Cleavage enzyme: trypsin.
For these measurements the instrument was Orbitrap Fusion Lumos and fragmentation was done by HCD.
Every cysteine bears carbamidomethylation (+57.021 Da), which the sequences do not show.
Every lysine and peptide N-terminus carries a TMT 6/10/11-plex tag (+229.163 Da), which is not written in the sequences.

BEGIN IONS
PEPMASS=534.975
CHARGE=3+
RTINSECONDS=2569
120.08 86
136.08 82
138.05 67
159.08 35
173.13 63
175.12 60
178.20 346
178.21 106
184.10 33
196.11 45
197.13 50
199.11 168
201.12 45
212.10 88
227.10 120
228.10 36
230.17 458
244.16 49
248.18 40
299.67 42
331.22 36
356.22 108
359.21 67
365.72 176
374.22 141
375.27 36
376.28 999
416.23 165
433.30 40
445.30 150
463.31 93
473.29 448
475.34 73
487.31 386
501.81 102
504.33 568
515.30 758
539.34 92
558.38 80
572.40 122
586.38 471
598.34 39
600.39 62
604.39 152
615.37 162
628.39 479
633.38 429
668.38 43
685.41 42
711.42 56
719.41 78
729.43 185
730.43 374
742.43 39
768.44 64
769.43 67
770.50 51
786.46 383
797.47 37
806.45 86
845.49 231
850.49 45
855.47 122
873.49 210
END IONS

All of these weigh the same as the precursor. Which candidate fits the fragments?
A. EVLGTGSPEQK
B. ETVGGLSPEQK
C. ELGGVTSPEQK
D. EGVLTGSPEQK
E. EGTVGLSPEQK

Candidate D. b and y ions matched: 10 for A, 8 for B, 9 for C, 12 for D and 9 for E.

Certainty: 0.99
Identified fragments: int. TG 159.08; int. PE-CO 199.11; int. PE 227.10; whole tag 230.17; y2-NH3++ 244.16; a1 331.22; b1 359.21; y4++ 365.72; y1 376.28; b2 416.23; a3 487.31; y2 504.33; b3 515.30; a4 600.39; y3-H2O 615.37; b4 628.39; y3 633.38; b5-H2O 711.42; b5 729.43; y4 730.43; b6-H2O 768.44; b6 786.46; a7 845.49; b7-H2O 855.47; b7 873.49